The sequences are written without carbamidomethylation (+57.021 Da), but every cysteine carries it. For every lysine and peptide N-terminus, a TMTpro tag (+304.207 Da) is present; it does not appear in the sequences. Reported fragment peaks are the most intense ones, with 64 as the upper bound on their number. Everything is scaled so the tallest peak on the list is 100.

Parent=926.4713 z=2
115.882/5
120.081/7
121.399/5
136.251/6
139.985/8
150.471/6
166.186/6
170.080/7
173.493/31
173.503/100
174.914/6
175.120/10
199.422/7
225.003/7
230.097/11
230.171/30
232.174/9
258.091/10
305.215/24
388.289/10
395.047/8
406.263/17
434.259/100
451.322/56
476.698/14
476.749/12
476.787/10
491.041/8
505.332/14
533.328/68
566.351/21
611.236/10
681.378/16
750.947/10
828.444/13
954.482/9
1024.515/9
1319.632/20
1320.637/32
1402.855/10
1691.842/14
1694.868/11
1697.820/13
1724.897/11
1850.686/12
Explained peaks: 451.322 = y1, 566.351 = y2, 681.378 = y3, 828.444 = y4, 1319.632 = y8, 434.259 = b1, 533.328 = b2, 1024.515 = b6, 406.263 = a1, 505.332 = a2, 230.097 = internal PC-CO, 258.091 = internal PC, 120.081 = immonium F, 305.215 = tag ion, 1320.637 = y8 M+1
Top candidate: EVPCYAFDDK, probability 0.90
Modifications: only the fixed ones
Formula: C71[13C]14H128N14[15N]4O25S
Calculated monoisotopic mass: 1850.9370 Da
Precursor mass error: -4.8 ppm
Explained intensity: 51%
Bonds covered: 6 of 9
Source protein: Cation-independent mannose-6-phosphate receptor (Igf2r, Q07113)
Protein's organism: Mus musculus
Residues the ladder does not order: P3-A6

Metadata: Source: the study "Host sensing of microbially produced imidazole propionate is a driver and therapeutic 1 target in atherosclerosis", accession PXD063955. The specimen is from Mus musculus. Peptides were generated by digestion with trypsin. Run on Orbitrap Fusion, fragmented with HCD.